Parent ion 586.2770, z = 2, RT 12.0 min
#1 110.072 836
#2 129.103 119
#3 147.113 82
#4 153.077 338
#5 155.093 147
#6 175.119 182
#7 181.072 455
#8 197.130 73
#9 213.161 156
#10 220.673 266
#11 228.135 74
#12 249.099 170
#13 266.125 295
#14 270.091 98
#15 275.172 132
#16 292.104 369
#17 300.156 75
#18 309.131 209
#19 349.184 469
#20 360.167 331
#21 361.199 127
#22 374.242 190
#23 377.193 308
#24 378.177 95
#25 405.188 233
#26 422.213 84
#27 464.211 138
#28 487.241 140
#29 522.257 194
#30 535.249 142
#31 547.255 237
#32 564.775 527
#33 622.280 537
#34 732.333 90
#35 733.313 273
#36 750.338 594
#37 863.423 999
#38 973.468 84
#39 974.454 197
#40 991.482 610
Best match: [Carbamyl]-HQLQSADSSR (0.90)
Modifications: carbamylation on the N-terminus
Formula: C45H74N18O19
Bonds covered: 8 of 9
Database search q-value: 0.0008
From protein: Filaggrin (FLG, P20930)
Order not shown by the fragments: none
Fragment assignments: 863.423 -> y8+, 110.072 -> Imm-H, 991.482 -> y9+, 750.338 -> y7+, 622.280 -> y6+, 349.184 -> y3+, 181.072 -> b1+, 292.104 -> b2-NH3+, 153.077 -> a1+, 733.313 -> y7-NH3+, 405.188 -> b3-NH3+, 309.131 -> b2+, 974.454 -> y9-NH3+, 175.119 -> y1+, 535.249 -> y5+, 487.241 -> y9-H2O++, 464.211 -> y4+, 732.333 -> y7-H2O+, 973.468 -> y9-H2O+, 422.213 -> b3+

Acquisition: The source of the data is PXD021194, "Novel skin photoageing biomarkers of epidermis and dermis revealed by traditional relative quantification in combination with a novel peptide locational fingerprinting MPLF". Sample origin: Homo sapiens. Sample conditions: material: skin epidermis. The digesting enzyme was trypsin. Instrument: Q Exactive (fragmentation by HCD).